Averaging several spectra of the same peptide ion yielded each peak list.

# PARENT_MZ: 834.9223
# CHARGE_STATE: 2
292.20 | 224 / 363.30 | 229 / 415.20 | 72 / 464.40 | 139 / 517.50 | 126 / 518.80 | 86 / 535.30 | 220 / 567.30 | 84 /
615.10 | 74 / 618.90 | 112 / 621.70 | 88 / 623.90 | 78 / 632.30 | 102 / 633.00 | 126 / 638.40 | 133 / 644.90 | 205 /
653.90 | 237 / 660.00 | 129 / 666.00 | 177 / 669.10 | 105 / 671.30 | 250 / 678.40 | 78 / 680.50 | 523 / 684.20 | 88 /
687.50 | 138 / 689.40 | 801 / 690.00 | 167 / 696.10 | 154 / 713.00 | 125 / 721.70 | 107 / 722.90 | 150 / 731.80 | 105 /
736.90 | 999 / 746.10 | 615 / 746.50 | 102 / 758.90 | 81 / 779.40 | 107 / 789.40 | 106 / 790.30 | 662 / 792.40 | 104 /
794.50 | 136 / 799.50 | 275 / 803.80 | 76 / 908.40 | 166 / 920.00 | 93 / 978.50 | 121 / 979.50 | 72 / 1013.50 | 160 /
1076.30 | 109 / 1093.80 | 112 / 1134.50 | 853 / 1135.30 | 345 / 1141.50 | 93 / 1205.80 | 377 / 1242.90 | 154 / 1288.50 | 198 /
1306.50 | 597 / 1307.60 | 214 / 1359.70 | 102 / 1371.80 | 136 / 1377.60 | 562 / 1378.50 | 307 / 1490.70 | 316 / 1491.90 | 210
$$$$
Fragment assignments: {"y2+": 292.20, "y3+": 363.30, "y4+": 464.40, "y5+": 535.30, "y8++": 415.20, "y10+": 1013.50, "y12+": 1141.50, "y13++": 621.70, "y14+": 1371.80, "b10+": 978.50, "b12+": 1134.50, "b13+": 1205.80, "b14+": 1306.50, "b14++": 653.90, "b15+": 1377.60, "b15++": 689.40, "b16+": 1490.70, "b16++": 746.10, "b6-H2O+": 567.30, "b7-H2O+": 638.40, "b14-H2O+": 1288.50, "b15-H2O+": 1359.70, "b10+ M+1": 979.50, "b12+ M+1": 1135.30, "b14+ M+1": 1307.60, "b15+ M+1": 1378.50}
Match: IIAETGAGQHGVATAIC(+57.02)
Assignment confidence: 0.99
PTMs: carbamidomethylation on C17
Formula: C70H117N21O24S
Protein's organism: Schizosaccharomyces pombe
Order taken from the database: I1-A3, G6-A7, G8-Q9, G11-V12

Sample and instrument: The material is from Schizosaccharomyces pombe. Precursors were fragmented using CID. Fragment tolerance: 0.5 m/z.